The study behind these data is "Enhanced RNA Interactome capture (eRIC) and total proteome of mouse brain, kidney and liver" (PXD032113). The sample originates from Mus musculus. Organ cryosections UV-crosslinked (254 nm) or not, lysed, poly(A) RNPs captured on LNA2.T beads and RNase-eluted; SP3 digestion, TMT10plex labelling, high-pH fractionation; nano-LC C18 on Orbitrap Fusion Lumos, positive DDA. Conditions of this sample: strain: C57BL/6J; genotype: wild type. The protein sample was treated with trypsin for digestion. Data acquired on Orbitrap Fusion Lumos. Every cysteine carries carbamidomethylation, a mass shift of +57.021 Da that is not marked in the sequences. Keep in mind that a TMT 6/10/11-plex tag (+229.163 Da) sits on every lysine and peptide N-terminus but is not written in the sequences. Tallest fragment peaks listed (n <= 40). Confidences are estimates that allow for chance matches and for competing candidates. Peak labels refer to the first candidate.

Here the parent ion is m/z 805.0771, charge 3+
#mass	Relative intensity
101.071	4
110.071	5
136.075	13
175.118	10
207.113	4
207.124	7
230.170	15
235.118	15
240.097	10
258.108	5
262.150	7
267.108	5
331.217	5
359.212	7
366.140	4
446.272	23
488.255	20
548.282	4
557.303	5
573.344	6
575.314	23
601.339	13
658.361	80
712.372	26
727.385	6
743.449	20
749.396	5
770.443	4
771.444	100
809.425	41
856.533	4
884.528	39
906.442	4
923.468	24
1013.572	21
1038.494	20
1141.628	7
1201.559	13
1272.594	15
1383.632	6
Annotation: 101.07 (imm(Q)); 110.07 (imm(H)); 136.08 (imm(Y)); 175.12 (y1); 207.12 (internal PH-CO); 230.17 (whole tag); 235.12 (internal PH); 240.10 (internal EQ-H2O); 258.11 (internal EQ); 262.15 (y2); 267.11 (internal HE); 331.22 (a1); 359.21 (b1); 446.27 (y4); 488.26 (b2); 548.28 (internal PHEAL); 557.30 (y5-H2O); 573.34 (a3); 575.31 (y5); 601.34 (b3); 658.36 (b4); 712.37 (y6); 743.45 (a5); 771.44 (b5); 809.43 (y7); 856.53 (a6); 884.53 (b6); 906.44 (y8-NH3); 923.47 (y8); 1013.57 (b7); 1038.49 (y9); 1141.63 (b8); 1201.56 (y10); 1272.59 (y11); 1383.63 (y12-NH3)
Best candidate: EELGLIEQAYDNPHEALSR (0.99)
Mods: only the fixed ones
Elemental formula: C102[13C]4H166N27[15N]O36
Calculated monoisotopic mass: 2412.2124 Da
Precursor error: -1.2 ppm
Bond coverage: 17 of 18
Precursor neutral mass: 2412.209 Da
Order not fixed by the main ion series: A16-L17